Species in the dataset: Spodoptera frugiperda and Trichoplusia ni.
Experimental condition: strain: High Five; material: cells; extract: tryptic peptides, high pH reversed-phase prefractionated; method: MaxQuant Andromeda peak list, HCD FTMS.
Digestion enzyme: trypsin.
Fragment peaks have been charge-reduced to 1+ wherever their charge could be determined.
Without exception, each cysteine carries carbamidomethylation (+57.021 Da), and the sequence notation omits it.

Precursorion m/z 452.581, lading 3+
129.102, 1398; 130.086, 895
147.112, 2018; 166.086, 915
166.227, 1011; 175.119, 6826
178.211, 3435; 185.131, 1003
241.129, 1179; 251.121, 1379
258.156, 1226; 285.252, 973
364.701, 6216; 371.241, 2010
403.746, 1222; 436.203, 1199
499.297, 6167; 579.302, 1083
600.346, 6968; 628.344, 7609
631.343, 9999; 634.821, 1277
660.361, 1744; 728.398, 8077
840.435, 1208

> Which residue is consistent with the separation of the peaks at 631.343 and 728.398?
Delta = 97.055; match: proline (P) (residue mass 97.053).

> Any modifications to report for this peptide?
Nope.

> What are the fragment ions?
y1 +K (147.112); y6 (631.343); y7 +P (728.398); y7^2 (364.701); b2 +TR (258.156); b3 +L (371.241); b4 +Q (499.297); b5 +E (628.344); y1-H2O (129.102); y1-NH3 (130.086); b2-NH3 (241.129); a5 (600.346)

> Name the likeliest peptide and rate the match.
{"TRLQEPGAENIK": 0.99}

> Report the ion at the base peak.
You are looking at y6 at m/z 631.343, which corresponds to the last 6 residues (GAENIK), charge 1+.

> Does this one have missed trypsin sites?
Missed after R2; count 1.